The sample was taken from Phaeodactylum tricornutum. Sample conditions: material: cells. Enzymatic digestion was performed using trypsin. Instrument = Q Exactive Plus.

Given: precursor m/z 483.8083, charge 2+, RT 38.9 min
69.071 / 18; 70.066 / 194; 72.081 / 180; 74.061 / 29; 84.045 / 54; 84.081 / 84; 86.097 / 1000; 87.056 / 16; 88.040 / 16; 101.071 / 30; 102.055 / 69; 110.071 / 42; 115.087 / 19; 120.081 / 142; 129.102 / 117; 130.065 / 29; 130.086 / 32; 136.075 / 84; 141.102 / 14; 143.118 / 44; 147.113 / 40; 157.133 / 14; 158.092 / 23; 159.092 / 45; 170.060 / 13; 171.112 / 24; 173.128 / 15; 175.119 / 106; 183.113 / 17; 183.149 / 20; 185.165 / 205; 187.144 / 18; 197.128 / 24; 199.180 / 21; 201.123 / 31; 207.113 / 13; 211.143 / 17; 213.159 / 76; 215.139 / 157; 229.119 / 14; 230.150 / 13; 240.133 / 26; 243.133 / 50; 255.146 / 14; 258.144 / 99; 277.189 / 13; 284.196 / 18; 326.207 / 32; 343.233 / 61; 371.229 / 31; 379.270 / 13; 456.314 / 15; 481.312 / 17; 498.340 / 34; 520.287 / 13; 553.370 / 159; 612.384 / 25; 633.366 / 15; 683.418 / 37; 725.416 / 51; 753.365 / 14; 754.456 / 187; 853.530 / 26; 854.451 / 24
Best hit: IVAANPLLR
Probability correct: 99%
Other candidates: none close
Molecular formula: C44H79N13O11
Precursor error: -0.2 ppm
Explained intensity: 55%
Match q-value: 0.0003
Source protein: Nuclear pore complex protein Nup153 (PHATRDRAFT_43752, B7FTC3)
Protein positions: 1510-1518
Measured neutral mass: 965.602 Da
Order taken from the database: P6-L8
Fragment annotation:
69.071 / 18 (n/a); 70.066 / 194 (immonium P); 72.081 / 180 (immonium V); 74.061 / 29 (n/a); 84.045 / 54 (n/a); 84.081 / 84 (n/a); 86.097 / 1000 (immonium L/I); 87.056 / 16 (immonium N); 88.040 / 16 (n/a); 101.071 / 30 (n/a); 102.055 / 69 (n/a); 110.071 / 42 (n/a); 115.087 / 19 (n/a); 120.081 / 142 (n/a); 129.102 / 117 (n/a); 130.065 / 29 (n/a); 130.086 / 32 (n/a); 136.075 / 84 (n/a); 141.102 / 14 (n/a); 143.118 / 44 (internal-VA-CO); 147.113 / 40 (n/a); 157.133 / 14 (n/a); 158.092 / 23 (y1-NH3); 159.092 / 45 (n/a); 170.060 / 13 (n/a); 171.112 / 24 (internal-VA); 173.128 / 15 (n/a); 175.119 / 106 (y1); 183.113 / 17 (n/a); 183.149 / 20 (internal-PL-CO); 185.165 / 205 (a2); 187.144 / 18 (n/a); 197.128 / 24 (n/a); 199.180 / 21 (n/a); 201.123 / 31 (n/a); 207.113 / 13 (n/a); 211.143 / 17 (internal-PL); 213.159 / 76 (b2); 215.139 / 157 (n/a); 229.119 / 14 (n/a); 230.150 / 13 (n/a); 240.133 / 26 (n/a); 243.133 / 50 (n/a); 255.146 / 14 (n/a); 258.144 / 99 (n/a); 277.189 / 13 (n/a); 284.196 / 18 (b3); 326.207 / 32 (n/a); 343.233 / 61 (n/a); 371.229 / 31 (n/a); 379.270 / 13 (n/a); 456.314 / 15 (n/a); 481.312 / 17 (y4-NH3); 498.340 / 34 (y4); 520.287 / 13 (n/a); 553.370 / 159 (n/a); 612.384 / 25 (y5); 633.366 / 15 (n/a); 683.418 / 37 (y6); 725.416 / 51 (n/a); 753.365 / 14 (n/a); 754.456 / 187 (y7); 853.530 / 26 (y8); 854.451 / 24 (n/a)